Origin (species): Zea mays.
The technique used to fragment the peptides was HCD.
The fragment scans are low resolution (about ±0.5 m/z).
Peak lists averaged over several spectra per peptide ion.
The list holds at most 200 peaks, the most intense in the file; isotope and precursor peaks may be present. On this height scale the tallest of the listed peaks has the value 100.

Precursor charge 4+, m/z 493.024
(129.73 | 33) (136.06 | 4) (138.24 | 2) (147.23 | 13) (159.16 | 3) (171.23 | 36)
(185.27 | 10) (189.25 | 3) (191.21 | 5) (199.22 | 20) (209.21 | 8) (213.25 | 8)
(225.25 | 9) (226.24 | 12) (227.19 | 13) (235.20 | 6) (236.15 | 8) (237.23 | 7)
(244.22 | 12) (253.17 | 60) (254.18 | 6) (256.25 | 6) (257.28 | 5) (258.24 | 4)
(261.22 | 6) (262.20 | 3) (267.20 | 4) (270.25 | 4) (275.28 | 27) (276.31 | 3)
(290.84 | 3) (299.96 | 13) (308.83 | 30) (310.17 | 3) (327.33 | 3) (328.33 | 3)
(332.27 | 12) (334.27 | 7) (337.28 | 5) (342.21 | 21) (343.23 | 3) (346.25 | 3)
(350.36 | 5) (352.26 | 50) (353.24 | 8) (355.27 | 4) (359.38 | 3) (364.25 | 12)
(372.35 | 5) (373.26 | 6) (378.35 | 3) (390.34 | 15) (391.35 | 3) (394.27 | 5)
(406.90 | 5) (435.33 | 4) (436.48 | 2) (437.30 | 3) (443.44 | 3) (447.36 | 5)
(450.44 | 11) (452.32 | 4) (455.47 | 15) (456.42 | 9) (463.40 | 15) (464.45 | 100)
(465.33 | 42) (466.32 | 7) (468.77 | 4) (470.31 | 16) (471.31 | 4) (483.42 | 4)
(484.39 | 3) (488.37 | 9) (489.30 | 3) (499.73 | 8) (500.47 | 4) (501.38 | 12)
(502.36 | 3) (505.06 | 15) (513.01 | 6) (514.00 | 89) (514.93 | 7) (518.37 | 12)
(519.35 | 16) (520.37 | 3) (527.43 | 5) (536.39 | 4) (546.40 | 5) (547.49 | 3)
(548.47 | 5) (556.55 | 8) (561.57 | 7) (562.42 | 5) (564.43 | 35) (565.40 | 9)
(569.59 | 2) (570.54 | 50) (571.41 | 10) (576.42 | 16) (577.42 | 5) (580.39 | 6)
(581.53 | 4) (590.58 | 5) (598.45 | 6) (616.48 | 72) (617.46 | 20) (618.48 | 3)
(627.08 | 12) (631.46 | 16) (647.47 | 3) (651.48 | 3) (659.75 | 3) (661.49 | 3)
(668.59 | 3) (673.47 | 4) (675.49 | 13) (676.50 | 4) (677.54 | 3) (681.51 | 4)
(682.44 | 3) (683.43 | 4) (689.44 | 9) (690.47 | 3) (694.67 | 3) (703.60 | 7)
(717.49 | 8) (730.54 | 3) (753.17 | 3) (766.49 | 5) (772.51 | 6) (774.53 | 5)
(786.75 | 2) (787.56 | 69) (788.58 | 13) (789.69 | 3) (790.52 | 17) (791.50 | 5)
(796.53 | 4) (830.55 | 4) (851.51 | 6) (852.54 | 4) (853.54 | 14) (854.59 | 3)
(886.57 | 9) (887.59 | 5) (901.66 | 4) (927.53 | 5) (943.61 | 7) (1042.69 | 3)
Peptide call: DHVLVPEHVLLTPEDKK (prob. 99%)
Explained intensity: 48%
Bonds covered: 13 of 16
Matched peaks:
464.45 → b8^2
514.00 → b9^2
616.48 → y5
253.17 → b2
570.54 → b10^2
352.26 → b3
564.43 → b5
308.83 → y5^2
275.28 → y2
617.46 → y5 M+1
790.52 → b7 or b14^2
519.35 → y4
505.06 → b9-H2O^2
455.47 → b8-H2O^2
390.34 → y3
463.40 → y8-H2O^2 or y12-H2O^3
147.23 → y1
627.08 → b11^2
501.38 → y4-H2O
565.40 → b5 M+1
225.25 → a2
353.24 → b3 M+1
717.49 → y6
334.27 → b3-H2O
943.61 → y8
598.45 → y5-H2O
772.51 → b7-H2O
235.20 → b2-H2O
372.35 → y3-H2O
546.40 → b5-H2O
447.36 → b4-H2O
927.53 → b8
830.55 → y7
520.37 → y4 M+1
391.35 → y3 M+1
661.49 → b6
1042.69 → y9